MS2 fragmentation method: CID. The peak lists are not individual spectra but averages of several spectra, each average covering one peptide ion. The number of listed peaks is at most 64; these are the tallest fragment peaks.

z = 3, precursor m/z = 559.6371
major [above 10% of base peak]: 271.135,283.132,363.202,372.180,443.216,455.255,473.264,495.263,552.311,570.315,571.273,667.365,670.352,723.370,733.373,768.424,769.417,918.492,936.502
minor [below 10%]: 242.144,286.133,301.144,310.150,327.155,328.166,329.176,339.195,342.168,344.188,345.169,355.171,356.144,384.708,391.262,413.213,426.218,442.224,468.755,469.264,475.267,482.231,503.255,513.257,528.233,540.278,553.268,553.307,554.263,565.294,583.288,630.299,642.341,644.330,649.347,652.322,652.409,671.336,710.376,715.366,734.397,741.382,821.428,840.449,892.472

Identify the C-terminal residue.
Residue: lysine (K).

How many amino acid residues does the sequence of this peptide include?
Its length is 19 residues.

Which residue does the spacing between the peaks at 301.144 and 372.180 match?
Between the peaks lies a gap of 71.036, matching alanine (A), for which the residue mass is 71.037.

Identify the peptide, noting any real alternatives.
- ASAAAAQVAPATPPPATGK [0.99]

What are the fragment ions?
mz,ion
667.365,y7
936.502,y10
570.315,y6
571.273,b7
443.216,b6
768.424,y8
473.264,y5
271.135,internal AAQ
670.352,b8
723.370,b9-18
918.492,y10-18
769.417,y8 M+1
283.132,b4-18
552.311,y6-18
372.180,b5
495.263,y11-18^2+
455.255,y5-18
363.202,internal PPPA
553.268,b7-18
741.382,b9
301.144,b4
649.347,y7-18
553.307,y6-18 M+1
339.195,internal VAPA
652.322,b8-18
554.263,b7-18 M+1
384.708,y8^2+
715.366,y16-18^2+
342.168,internal AAAQ
344.188,a5
642.341,a8
468.755,y10^2+
327.155,internal PATG

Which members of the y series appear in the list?
y5, y6, y7, y8 and y10.

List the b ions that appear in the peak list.
b4, b5, b6, b7, b8 and b9.

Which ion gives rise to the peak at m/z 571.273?
That peak, m/z 571.273, is b7: the first 7 residues (ASAAAAQ), charge 1+.